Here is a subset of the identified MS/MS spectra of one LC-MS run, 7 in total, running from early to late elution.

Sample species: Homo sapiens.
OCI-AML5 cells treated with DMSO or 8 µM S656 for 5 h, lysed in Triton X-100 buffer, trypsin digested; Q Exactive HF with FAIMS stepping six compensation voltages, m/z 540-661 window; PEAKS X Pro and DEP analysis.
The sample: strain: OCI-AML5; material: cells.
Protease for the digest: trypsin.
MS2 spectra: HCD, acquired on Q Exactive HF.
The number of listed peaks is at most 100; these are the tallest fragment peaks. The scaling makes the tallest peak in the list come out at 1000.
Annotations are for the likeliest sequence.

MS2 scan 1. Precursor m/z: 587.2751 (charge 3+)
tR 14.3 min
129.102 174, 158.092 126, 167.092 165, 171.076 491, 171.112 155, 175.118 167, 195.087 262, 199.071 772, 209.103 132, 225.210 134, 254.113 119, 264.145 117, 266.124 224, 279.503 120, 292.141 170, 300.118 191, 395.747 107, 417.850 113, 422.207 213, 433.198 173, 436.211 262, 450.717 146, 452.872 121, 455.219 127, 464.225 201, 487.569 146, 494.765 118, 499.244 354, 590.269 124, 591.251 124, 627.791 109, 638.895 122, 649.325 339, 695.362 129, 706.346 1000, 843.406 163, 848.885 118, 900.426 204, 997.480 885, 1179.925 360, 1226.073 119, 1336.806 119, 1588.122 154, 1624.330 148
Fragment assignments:
175.12,y1
649.33,y7
706.35,y8
843.41,y9
422.21,y9²⁺
900.43,y10
450.72,y10²⁺
997.48,y11
499.24,y11²⁺
487.57,y16³⁺
199.07,b2
300.12,b3
591.25,b6
158.09,y1-NH3
171.08,a2
167.09,internal GH-CO
195.09,internal GH
209.10,internal HA
266.12,internal GHA
292.14,internal PGH
464.23,internal PGHAT
Leading candidate: (+26)-GDTPGHATPGHGGATSSAR (prob. 90%)
Share of listed intensity explained: 66%
From protein: Splicing factor 3B subunit 1 (SF3B1, O75533)

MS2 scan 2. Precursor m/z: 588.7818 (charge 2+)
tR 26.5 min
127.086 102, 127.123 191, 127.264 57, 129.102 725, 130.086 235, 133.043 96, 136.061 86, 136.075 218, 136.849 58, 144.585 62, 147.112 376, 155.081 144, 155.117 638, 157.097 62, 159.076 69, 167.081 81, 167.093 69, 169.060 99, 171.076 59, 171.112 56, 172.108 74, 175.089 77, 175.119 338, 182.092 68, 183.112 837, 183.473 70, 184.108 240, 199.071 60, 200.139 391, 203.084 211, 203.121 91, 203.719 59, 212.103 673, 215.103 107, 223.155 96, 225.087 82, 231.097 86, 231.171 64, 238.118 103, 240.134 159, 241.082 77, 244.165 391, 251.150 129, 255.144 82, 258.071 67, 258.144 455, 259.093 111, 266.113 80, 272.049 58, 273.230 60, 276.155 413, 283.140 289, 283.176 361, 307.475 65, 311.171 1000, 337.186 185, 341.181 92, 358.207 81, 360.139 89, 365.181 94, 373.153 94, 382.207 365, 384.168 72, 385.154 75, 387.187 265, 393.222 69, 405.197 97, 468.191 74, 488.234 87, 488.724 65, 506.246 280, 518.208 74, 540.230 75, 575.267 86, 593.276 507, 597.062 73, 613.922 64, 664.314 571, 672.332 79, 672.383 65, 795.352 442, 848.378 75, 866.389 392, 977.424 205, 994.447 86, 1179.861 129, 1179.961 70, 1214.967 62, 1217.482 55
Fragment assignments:
147.11,y1
276.16,y2
405.20,y3
506.25,y4
593.28,y5
664.31,y6
795.35,y7
866.39,y8
994.45,y9
183.11,b2
311.17,b3
382.21,b4
129.10,y1-H2O
130.09,y1-NH3
258.14,y2-H2O
387.19,y3-H2O
488.23,y4-H2O
575.27,y5-H2O
848.38,y8-H2O
977.42,y9-NH3
488.72,y9-H2O²⁺
365.18,b4-NH3
155.12,a2
283.18,a3
159.08,internal AS
175.09,internal AM-CO
203.08,internal AM
231.10,internal TE
241.08,internal EE-H2O
259.09,internal EE
360.14,internal TEE
Leading candidate: (+26)-VGQAMASTEEK (prob. 90%)
Share of listed intensity explained: 58%
From protein: Dolichyl-diphosphooligosaccharide--protein glycosyltransferase subunit STT3A (STT3A, P46977)

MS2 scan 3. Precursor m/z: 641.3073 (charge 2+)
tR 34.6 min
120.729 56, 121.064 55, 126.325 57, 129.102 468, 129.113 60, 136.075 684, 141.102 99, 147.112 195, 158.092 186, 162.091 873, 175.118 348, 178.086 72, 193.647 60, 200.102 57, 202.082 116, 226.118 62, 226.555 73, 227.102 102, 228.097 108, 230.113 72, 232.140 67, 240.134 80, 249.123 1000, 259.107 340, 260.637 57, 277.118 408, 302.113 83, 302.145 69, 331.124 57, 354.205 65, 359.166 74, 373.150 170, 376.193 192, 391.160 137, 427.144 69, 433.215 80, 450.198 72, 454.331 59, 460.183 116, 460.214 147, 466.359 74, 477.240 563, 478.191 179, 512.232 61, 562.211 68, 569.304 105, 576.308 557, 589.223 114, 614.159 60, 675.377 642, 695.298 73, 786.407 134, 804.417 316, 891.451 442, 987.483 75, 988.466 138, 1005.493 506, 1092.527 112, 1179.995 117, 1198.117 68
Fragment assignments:
175.12,y1
232.14,y2
376.19,y4
477.24,y5
576.31,y6
675.38,y7
804.42,y8
891.45,y9
1005.49,y10
1092.53,y11
277.12,b2
391.16,b3
478.19,b4
158.09,y1-NH3
302.15,y3-NH3
359.17,y4-NH3
460.21,y5-NH3
786.41,y8-H2O
987.48,y10-H2O
988.47,y10-NH3
259.11,b2-H2O
373.15,b3-H2O
460.18,b4-H2O
589.22,b5-H2O
162.09,a1
249.12,a2
450.20,a4
202.08,internal SN
331.12,internal NSE
129.11,imm(R)
136.08,imm(Y)
Leading candidate: (+26)-YSNSEVVTGSGR (prob. 90%)
Share of listed intensity explained: 77%
From protein: Cytoplasmic FMR1-interacting protein 1 (CYFIP1, Q7L576)

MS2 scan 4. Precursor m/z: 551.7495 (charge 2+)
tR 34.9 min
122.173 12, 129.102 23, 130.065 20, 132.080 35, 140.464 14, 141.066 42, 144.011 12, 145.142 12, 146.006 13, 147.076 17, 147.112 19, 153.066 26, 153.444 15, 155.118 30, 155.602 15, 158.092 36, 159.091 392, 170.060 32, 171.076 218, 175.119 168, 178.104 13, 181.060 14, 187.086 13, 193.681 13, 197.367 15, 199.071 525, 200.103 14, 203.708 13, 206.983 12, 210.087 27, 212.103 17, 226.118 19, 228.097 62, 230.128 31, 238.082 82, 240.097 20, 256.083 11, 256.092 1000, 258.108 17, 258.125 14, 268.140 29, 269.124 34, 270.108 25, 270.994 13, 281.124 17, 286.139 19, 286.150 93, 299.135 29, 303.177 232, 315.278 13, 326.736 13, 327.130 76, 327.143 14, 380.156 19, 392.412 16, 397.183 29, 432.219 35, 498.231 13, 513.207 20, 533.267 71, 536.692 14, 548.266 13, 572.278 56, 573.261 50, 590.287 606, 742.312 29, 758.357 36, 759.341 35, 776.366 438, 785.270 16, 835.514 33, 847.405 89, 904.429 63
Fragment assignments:
175.12,y1
303.18,y2
432.22,y3
533.27,y4
590.29,y5
776.37,y6
847.41,y7
904.43,y8
199.07,b2
256.09,b3
327.13,b4
513.21,b5
158.09,y1-NH3
286.15,y2-NH3
572.28,y5-H2O
573.26,y5-NH3
758.36,y6-H2O
759.34,y6-NH3
181.06,b2-H2O
238.08,b3-H2O
171.08,a2
228.10,a3
299.14,a4
230.13,internal AW-CO
240.10,internal EQ-H2O
258.11,internal EQ
258.13,internal AW
159.09,imm(W)
Leading candidate: (+26)-DGGAWGTEQR (prob. 85%); else other (prob. 15%)
Share of listed intensity explained: 84%
From protein: Galectin-1 (LGALS1, P09382)

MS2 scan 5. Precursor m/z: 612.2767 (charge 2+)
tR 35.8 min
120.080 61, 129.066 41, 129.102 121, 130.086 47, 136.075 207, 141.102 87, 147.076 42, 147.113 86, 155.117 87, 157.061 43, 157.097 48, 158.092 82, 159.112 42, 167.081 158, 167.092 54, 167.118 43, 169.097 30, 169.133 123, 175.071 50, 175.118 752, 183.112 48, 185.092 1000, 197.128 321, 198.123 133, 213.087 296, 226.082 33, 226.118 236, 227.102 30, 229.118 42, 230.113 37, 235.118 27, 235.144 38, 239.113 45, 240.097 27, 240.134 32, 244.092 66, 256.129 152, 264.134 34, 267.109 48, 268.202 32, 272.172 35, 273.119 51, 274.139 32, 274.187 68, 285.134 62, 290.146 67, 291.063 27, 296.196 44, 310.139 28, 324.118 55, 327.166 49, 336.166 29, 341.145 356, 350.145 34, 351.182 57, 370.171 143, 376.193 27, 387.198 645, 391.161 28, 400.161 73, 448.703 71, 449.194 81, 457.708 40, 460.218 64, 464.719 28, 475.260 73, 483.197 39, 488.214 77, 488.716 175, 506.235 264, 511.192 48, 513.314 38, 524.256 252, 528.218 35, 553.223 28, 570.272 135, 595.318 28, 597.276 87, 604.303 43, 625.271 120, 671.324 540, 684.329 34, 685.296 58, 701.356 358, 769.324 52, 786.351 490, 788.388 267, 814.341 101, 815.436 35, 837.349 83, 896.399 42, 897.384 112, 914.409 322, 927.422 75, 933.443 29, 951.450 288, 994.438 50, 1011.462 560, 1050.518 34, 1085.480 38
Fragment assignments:
175.12,y1
290.15,y2
387.20,y3
524.26,y4
671.32,y5
336.17,y5²⁺
786.35,y6
914.41,y7
457.71,y7²⁺
1011.46,y8
506.24,y8²⁺
213.09,b2
310.14,b3
553.22,b5
837.35,b7
158.09,y1-NH3
273.12,y2-NH3
370.17,y3-NH3
769.32,y6-NH3
896.40,y7-H2O
897.38,y7-NH3
448.70,y7-H2O²⁺
449.19,y7-NH3²⁺
994.44,y8-NH3
185.09,a2
141.10,internal AP-CO
169.10,internal AP
198.12,internal PQ-CO
226.12,internal PQ
235.12,internal HP
244.09,internal QD
285.13,internal FH
341.15,internal PQD
350.15,internal HPD
391.16,internal QDF
400.16,internal DFH
488.21,internal PQDF
528.22,internal QDFH
625.27,internal PQDFH
120.08,imm(F)
Leading candidate: (+26)-DAPQDFHPDR (prob. 90%)
Share of listed intensity explained: 62%
From protein: Filamin-A (FLNA, P21333)

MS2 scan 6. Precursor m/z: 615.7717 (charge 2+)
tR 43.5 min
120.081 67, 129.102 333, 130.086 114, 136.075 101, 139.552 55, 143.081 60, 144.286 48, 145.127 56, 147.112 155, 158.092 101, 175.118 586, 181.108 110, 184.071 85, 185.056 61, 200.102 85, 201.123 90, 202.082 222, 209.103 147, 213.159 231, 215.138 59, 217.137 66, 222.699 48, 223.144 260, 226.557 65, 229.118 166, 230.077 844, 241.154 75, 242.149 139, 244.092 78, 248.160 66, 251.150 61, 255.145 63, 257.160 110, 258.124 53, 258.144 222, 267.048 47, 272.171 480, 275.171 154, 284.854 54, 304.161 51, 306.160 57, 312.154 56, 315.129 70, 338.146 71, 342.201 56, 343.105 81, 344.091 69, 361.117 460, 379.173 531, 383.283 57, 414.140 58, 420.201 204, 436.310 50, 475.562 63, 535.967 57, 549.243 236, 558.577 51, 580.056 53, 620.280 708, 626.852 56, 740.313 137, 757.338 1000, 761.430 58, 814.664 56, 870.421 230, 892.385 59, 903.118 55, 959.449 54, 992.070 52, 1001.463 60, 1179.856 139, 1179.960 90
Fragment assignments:
175.12,y1
306.16,y2
420.20,y3
549.24,y4
620.28,y5
757.34,y6
379.17,y6²⁺
870.42,y7
1001.46,y8
230.08,b2
361.12,b3
158.09,y1-NH3
740.31,y6-NH3
343.11,b3-H2O
344.09,b3-NH3
202.08,a2
181.11,internal HA-CO
209.10,internal HA
244.09,internal EN
251.15,internal IH
315.13,internal AEN
338.15,internal HAE
Leading candidate: NDMIHAENMR (prob. 99%)
Share of listed intensity explained: 56%
From protein: Moesin (MSN, P26038)

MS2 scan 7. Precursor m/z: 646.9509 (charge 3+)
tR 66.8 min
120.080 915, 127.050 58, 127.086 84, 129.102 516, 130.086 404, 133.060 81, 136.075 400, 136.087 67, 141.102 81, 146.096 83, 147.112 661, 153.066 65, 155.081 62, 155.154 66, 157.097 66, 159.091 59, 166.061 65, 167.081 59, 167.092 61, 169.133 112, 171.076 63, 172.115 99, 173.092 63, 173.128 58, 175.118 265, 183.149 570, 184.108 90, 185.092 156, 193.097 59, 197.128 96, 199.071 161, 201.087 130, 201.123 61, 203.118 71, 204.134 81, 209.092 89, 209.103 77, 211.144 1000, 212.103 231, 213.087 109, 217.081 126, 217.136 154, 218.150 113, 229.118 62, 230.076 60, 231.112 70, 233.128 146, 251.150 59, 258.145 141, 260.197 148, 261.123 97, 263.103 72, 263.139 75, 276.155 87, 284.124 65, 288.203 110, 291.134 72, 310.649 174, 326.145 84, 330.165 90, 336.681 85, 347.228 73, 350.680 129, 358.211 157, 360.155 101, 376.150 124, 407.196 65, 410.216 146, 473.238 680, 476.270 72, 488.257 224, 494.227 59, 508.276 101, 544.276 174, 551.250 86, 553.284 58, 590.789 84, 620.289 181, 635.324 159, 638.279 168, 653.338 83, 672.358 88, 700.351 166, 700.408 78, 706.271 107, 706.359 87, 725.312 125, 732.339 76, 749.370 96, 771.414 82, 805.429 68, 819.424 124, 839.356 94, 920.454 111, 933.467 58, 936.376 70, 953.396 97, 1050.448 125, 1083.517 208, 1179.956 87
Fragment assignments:
147.11,y1
276.16,y2
407.20,y3
494.23,y4
551.25,y5
638.28,y6
725.31,y7
839.36,y8
953.40,y9
1050.45,y10
211.14,b2
358.21,b3
473.24,b4
544.28,b5
129.10,y1-H2O
130.09,y1-NH3
258.15,y2-H2O
936.38,y9-NH3
183.15,a2
326.15,internal PNN
120.08,imm(F)
Leading candidate: (+26)-IAFDAESEPNNSSGSMEK (prob. 90%)
Share of listed intensity explained: 43%
From protein: Engulfment and cell motility protein 1 (ELMO1, Q92556)